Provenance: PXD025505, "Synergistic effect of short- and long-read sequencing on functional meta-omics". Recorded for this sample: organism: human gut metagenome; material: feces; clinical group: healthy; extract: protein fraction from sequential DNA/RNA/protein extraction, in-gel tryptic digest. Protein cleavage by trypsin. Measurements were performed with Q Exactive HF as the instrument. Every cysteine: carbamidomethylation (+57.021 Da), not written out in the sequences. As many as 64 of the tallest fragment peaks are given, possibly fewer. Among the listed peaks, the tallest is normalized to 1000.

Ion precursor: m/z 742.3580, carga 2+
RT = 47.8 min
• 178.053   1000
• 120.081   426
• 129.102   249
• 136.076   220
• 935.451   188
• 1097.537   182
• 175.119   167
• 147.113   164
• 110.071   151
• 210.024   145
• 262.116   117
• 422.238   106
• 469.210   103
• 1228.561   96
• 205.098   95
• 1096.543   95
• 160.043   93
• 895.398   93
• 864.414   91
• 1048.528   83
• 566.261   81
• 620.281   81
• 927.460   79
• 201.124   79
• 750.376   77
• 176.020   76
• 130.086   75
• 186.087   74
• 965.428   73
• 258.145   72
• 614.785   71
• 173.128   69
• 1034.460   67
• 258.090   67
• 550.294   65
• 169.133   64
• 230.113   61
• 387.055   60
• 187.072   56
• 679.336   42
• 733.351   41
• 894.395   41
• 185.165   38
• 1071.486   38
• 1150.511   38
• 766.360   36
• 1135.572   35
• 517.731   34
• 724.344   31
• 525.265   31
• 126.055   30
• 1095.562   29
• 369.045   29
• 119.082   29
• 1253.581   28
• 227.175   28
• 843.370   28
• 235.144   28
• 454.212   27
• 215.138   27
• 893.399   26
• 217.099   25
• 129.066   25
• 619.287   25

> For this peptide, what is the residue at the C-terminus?
K (lysine).

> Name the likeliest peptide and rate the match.
FGGSSLANAEQFQK
Reliability: 90%
Also possible: none

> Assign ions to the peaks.
147.113 -> y1 | 422.238 -> y3 | 550.294 -> y4 | 679.336 -> y5 | 750.376 -> y6 | 864.414 -> y7 | 935.451 -> y8 | 1048.528 -> y9 | 1135.572 -> y10 | 205.098 -> b2 | 262.116 -> b3 | 129.102 -> y1-H2O | 130.086 -> y1-NH3 | 258.145 -> y2-NH3 | 733.351 -> parent-H2O++ | 120.081 -> Imm-F

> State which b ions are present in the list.
b2 and b3.

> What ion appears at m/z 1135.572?
Assignment for m/z 1135.572: y10, i.e. the last 10 residues (SLANAEQFQK), charge 1+.